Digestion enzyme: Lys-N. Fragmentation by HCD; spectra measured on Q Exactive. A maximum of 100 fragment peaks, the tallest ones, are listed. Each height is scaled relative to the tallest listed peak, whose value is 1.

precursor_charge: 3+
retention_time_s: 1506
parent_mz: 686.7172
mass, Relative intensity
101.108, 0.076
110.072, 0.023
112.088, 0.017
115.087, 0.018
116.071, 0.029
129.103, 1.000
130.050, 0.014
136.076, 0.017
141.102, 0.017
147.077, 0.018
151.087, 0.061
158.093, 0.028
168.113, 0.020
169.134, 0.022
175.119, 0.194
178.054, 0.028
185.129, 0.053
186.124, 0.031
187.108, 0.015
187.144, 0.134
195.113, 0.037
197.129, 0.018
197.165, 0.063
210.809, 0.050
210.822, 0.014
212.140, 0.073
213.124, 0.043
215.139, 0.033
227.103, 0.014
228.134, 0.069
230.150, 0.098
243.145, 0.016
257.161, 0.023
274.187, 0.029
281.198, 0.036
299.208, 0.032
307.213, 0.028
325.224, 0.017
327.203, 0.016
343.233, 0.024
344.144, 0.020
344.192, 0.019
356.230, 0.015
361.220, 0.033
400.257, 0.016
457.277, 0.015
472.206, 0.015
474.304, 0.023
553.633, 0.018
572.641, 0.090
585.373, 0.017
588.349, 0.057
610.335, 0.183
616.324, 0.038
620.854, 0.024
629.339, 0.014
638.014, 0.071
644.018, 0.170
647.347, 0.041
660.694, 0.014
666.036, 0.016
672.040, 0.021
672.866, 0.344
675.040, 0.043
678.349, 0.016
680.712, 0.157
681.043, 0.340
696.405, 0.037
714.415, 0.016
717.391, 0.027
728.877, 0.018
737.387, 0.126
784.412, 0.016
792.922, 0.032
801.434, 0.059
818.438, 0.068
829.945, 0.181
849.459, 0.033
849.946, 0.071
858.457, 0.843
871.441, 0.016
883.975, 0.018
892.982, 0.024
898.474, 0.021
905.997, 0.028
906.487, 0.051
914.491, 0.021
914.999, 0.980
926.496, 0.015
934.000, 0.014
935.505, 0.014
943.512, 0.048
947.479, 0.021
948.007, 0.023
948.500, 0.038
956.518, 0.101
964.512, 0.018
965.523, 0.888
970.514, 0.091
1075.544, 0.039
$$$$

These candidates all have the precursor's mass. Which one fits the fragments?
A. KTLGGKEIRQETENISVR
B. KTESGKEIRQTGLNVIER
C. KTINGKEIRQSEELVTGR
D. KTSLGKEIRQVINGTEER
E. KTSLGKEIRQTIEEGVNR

A
A count of matched b and y ions gives 27 for A, 5 for B, 8 for C, 4 for D and 4 for E.

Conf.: firm
Annotation:
- a1, 101.108
- imm R-NH3, 112.088
- y1-NH3, 158.093
- y1, 175.119
- int(GK), 186.124
- int(SV), 187.108
- int(TL-CO), 187.144
- int(TL-H2O), 197.129
- b2-H2O, 212.140
- b2-NH3, 213.124
- int(TL), 215.139
- int(NI), 228.134
- b2, 230.150
- int(GGK), 243.145
- y2-NH3, 257.161
- y2, 274.187
- b3-H2O, 325.224
- b3, 343.233
- y3-NH3, 344.192
- int(LGGK), 356.230
- y3, 361.220
- b4, 400.257
- b5, 457.277
- y4, 474.304
- y15+++, 572.641
- b6, 585.373
- y5, 588.349
- y16+++, 610.335
- y10++, 616.324
- b11++, 620.854
- y17+++, 644.018
- y11++, 672.866
- precursor-H2O+++, 680.712
- precursor-NH3+++, 681.043
- b7-H2O, 696.405
- b7, 714.415
- y6, 717.391
- y12-NH3++, 728.877
- y12++, 737.387
- b14-NH3++, 784.412
- b14++, 792.922
- y13++, 801.434
- y7, 818.438
- y14++, 829.945
- b15++, 849.459
- y15-NH3++, 849.946
- y15++, 858.457
- b16-H2O++, 883.975
- b16++, 892.982
- y16-H2O++, 905.997
- y16-NH3++, 906.487
- y16++, 914.999
- b17-NH3++, 934.000
- y8, 947.479
- y17-H2O++, 956.518
- y17++, 965.523
- y9, 1075.544